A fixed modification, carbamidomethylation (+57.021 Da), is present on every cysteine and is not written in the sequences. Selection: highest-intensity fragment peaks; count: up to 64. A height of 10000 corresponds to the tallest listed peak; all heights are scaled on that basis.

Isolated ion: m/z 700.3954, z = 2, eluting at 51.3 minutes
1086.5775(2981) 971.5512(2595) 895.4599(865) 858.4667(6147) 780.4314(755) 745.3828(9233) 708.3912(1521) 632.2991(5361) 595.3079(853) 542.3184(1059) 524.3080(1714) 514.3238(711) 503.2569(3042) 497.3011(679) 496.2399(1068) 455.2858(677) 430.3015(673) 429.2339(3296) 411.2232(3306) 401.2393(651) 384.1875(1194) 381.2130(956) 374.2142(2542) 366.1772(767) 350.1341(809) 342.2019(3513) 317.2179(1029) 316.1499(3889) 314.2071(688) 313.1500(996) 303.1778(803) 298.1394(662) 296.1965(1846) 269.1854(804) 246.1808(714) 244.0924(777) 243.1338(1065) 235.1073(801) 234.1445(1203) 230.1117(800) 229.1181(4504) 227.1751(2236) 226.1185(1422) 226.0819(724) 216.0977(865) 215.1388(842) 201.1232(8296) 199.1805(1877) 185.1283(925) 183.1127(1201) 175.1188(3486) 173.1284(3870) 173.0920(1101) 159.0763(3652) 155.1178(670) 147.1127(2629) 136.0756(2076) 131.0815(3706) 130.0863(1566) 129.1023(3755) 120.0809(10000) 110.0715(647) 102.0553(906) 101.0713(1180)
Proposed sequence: LSIDLLLEEAQR (prob. 99%)
Elemental formula: C61H106N16O21
Explained intensity: 62%
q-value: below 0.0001
Source protein: Delta-aminolevulinic acid dehydratase (hemB, B6EHB2)
Residues: 62-73
Taxon: Aliivibrio salmonicida
Precursor neutral mass: 1398.776 Da
Fragment matches:
imm(Q)	101.0713
imm(E)	102.0553
a2	173.1284
y1	175.1188
b2-H2O	183.1127
internal-LL-CO	199.1805
b2	201.1232
internal-LE-CO	215.1388
internal-LL	227.1751
internal-ID	229.1181
internal-LE	243.1338
b3-H2O	296.1965
internal-SID-H2O	298.1394
y2	303.1778
b3	314.2071
internal-SID	316.1499
internal-IDL	342.2019
y3	374.2142
a4	401.2393
b4-H2O	411.2232
b4	429.2339
internal-IDLL	455.2858
y4	503.2569
a5	514.3238
b5-H2O	524.3080
b5	542.3184
y5	632.2991
y6	745.3828
y7	858.4667
y8	971.5512
y9	1086.5775
Apparently also in the isolation window: FDKFSTTFGQDILVDFSK (3+), giving y1 147.1127, y2 234.1445, y3 381.2130, y4 496.2399, y5 595.3079, y6 708.3912

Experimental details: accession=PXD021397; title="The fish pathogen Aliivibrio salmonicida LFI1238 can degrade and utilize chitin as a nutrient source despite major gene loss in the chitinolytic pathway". Species sampled: Aliivibrio salmonicida LFI1238. Sample conditions: strain: LFI1238; medium: minimal medium with 1% beta-chitin as sole carbon source; time: mid-exponential phase. The peptides result from digestion with trypsin. Acquisition: HCD on Q Exactive.